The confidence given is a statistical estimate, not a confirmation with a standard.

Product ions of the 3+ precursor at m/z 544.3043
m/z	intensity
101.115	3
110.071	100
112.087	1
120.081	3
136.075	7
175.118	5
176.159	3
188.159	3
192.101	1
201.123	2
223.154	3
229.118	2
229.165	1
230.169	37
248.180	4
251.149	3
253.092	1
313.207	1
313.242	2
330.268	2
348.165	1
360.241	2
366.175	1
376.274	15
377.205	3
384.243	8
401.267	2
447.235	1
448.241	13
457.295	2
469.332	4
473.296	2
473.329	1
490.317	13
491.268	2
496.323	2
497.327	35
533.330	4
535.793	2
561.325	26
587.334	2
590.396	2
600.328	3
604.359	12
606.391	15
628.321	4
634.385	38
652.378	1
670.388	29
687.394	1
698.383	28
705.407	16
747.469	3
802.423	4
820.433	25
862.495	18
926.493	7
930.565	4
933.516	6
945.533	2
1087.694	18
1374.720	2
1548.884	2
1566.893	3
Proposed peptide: (tmt)-M(ox)ALHIDTNNK(tmt), almost certain, 99%
Modifications: a TMT 6/10/11-plex tag on the N-terminus, oxidation on M1 and a TMT 6/10/11-plex tag on K10 | Molecular formula: C64[13C]8H121N17[15N]2O21S | Precursor mass error: -0.2 ppm | Intensity explained: 81% | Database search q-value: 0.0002 | Precursor neutral mass: 1629.891 Da
Fragment ions:
H immonium 110.07
b(4)-CH4SO 634.39
intact tag 230.17
b(3)-CH4SO 497.33
a(4) 670.39
b(4) 698.38
b(3) 561.33
y(5) 820.43
b(6)-CH4SO 862.50
y(4) 705.41
y(1) 376.27
b(2) 448.24
y(2) 490.32
y(3) 604.36
b(2)-CH4SO 384.24
b(6) 926.49
y(6) 933.52
a(3) 533.33
y(5)-H2O 802.42
b(9)^2+ 628.32
internal LH-CO 223.15
internal LH 251.15
b(5)-CH4SO 747.47
b(1) 377.21
internal ID 229.12
y(3)-NH3 587.33
y(7)^2+ 535.79
internal ID-CO 201.12
internal HID 366.18
y(4)-H2O 687.39

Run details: The material is from Nematostella vectensis. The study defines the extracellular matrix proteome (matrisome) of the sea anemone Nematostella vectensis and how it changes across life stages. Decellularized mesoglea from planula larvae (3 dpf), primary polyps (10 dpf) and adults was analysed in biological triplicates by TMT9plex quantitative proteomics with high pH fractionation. The peptides result from digestion with trypsin. MS instrument: Q Exactive.